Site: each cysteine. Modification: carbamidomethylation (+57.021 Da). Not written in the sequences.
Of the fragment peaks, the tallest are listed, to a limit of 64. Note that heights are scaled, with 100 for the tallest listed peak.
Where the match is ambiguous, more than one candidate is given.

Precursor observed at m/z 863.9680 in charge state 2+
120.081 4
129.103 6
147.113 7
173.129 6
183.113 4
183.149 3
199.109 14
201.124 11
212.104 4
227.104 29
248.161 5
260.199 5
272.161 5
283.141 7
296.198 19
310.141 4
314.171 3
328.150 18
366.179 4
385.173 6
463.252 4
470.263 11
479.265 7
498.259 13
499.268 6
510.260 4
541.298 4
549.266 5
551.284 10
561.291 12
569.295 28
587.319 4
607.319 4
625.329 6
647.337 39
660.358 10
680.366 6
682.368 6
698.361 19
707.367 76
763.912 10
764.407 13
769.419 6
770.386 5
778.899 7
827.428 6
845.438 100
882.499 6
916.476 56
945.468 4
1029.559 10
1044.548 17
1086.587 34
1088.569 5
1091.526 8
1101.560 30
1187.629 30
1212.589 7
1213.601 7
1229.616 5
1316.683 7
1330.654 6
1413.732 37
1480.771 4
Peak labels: y1 at 147.113, y2 at 248.161, y4 at 463.252, y6 at 647.337, y8 at 845.438, y9 at 916.476, y10 at 1029.559, y11 at 1086.587, y12 at 1187.629, y13 at 1316.683, y14 at 1413.732, y14 2+ at 707.367, y15 2+ at 763.912, b2 at 201.124, b9 at 882.499, y1-H2O at 129.103, y8-H2O at 827.428, b2-H2O at 183.113, b3-H2O at 296.198, b7-H2O at 680.366, a2 at 173.129, internal PT at 199.109, internal PE at 227.104, internal TGL at 272.161, internal PET-H2O at 310.141, internal PET at 328.150, internal PETG at 385.173, internal PETGL at 498.259, internal PETGLA at 569.295, y15 2+ M+1 at 764.407
Peptide matches:
1. ISLPETGLAPTPSSQTK (99%)
Mods: none | Molecular formula: C75H127N19O27 | Error: +3.8 ppm | Share of listed intensity explained: 71% | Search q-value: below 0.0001 | Protein's organism: Mus musculus | Neutral mass: 1725.921 Da | Order taken from the database: I1-S2, P10-T11, P12-S13, S14-Q15

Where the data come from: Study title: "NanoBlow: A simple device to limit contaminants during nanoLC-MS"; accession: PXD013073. Taxon: Mus musculus. Recorded for this sample: material: brain tryptic digest; dose: 100 ng peptide injected. Protease used: trypsin. MS instrument: Q Exactive | fragmentation: HCD.